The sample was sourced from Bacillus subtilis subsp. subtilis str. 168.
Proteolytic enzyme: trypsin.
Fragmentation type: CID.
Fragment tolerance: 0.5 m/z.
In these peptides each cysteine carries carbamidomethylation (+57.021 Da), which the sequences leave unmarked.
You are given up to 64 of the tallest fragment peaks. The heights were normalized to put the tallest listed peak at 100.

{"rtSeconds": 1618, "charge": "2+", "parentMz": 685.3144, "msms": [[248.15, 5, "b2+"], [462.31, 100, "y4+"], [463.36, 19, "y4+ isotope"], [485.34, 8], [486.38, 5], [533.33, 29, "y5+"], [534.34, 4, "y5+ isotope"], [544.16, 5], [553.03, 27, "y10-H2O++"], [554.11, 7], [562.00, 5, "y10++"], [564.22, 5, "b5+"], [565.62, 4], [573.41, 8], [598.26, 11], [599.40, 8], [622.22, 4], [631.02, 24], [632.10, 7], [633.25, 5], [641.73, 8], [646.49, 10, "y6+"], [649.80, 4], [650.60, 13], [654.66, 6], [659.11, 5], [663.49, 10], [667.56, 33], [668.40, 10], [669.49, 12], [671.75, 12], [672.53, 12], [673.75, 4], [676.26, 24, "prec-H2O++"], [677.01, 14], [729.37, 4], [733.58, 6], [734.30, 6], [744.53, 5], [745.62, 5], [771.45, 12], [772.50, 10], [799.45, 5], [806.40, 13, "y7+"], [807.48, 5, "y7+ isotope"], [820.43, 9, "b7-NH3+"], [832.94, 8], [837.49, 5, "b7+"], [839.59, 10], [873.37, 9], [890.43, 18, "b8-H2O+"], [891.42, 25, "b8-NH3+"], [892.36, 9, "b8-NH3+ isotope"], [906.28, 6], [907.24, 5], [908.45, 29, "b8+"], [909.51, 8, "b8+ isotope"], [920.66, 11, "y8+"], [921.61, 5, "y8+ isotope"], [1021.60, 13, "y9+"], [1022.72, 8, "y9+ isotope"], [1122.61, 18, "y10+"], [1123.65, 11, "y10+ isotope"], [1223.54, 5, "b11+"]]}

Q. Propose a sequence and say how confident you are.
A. SCTTNCLAPFAK, near certain

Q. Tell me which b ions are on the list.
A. b2, b5, b7, b8 and b11.

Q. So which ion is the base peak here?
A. The ion y4+ accounts for m/z 462.31: the last 4 residues (PFAK), charge 1+.

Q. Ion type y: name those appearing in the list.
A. y4, y5, y6, y7, y8, y9 and y10.